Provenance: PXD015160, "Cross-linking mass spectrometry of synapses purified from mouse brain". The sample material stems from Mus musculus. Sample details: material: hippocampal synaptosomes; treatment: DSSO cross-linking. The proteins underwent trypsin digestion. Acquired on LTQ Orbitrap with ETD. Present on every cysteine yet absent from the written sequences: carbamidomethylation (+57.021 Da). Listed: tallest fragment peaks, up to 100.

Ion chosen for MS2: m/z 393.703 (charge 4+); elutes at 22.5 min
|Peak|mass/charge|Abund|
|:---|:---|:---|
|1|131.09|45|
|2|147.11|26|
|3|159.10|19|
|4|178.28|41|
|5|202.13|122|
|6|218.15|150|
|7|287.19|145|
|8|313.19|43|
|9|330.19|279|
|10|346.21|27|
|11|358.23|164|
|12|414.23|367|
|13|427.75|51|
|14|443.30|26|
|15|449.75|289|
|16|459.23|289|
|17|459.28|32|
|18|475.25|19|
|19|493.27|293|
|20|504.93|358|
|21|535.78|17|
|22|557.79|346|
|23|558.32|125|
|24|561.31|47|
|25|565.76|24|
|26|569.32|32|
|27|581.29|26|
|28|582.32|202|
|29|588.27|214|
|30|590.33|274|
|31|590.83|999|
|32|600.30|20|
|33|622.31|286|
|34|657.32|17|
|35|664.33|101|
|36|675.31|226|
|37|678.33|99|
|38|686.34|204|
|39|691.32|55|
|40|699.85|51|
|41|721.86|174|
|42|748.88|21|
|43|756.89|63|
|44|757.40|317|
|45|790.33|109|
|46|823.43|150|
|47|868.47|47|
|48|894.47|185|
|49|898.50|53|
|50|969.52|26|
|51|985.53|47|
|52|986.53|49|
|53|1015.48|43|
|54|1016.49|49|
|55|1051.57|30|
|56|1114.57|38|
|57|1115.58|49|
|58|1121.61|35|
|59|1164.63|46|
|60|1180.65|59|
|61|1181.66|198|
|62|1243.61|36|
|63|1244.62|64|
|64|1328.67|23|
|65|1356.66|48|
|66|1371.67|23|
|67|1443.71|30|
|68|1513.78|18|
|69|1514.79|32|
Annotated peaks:
147.11  y1
346.21  y3
475.25  y4
691.32  y6
131.09  z1
202.13  z2
330.19  z3
459.23  z4
588.27  z5
675.31  z6
790.33  z7
1015.48  z9
565.76  z10²⁺
678.33  z12²⁺
218.15  c2
443.30  c4
558.32  c5
898.50  c8
449.75  c8²⁺
985.53  c9
493.27  c9²⁺
1114.57  c10
557.79  c10²⁺
1243.61  c11
622.31  c11²⁺
1371.67  c12
686.34  c12²⁺
721.86  c13²⁺
1016.49  z9+H
1356.66  z12+H
986.53  c9 13C
1115.58  c10 13C
Possible peptides:
- SLKPDKPDSEEQAK [99%]
Modified residues: none; Theoretical neutral mass: 1570.7839 Da; Explained intensity: 47%; Bonds covered: 10 of 13; Taxon: Mus musculus; Measured neutral mass: 1570.783 Da; Order not shown by the fragments: S1-L2, K3-P4, K6-P7